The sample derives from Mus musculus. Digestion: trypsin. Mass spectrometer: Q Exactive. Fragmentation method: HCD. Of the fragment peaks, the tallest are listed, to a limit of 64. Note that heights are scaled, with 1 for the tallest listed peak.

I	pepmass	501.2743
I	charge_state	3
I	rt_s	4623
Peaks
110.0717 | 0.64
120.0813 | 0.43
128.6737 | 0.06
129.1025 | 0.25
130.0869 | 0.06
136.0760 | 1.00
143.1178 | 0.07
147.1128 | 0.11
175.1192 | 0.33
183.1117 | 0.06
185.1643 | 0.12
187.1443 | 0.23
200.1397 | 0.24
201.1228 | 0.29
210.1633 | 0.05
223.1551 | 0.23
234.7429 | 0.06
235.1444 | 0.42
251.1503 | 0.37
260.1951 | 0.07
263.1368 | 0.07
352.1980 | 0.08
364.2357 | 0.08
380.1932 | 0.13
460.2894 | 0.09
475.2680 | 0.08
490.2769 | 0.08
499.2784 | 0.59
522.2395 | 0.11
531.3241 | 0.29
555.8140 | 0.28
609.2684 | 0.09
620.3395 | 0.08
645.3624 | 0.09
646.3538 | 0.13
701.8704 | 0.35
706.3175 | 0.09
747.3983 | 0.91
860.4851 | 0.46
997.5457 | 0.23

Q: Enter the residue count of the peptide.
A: 13 residues.

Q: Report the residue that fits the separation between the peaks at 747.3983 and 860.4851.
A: The gap comes to 113.0868. The residue that fits is leucine or isoleucine (L/I), residue mass 113.0841.

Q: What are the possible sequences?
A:
1. VYEIHITDASVVR (prob. 99%)

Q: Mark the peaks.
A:
136.0760  Y immonium
747.3983  y7
110.0717  H immonium
499.2784  y9++
860.4851  y8
235.1444  a2
251.1503  int IH
701.8704  y12++
175.1192  y1
531.3241  y5
555.8140  y10++
223.1551  int IH-CO
997.5457  y9
380.1932  int EIH
646.3538  y6
460.2894  y4
352.1980  int HIT
364.2357  int IHI
620.3395  y11++
263.1368  b2

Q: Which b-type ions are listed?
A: b2.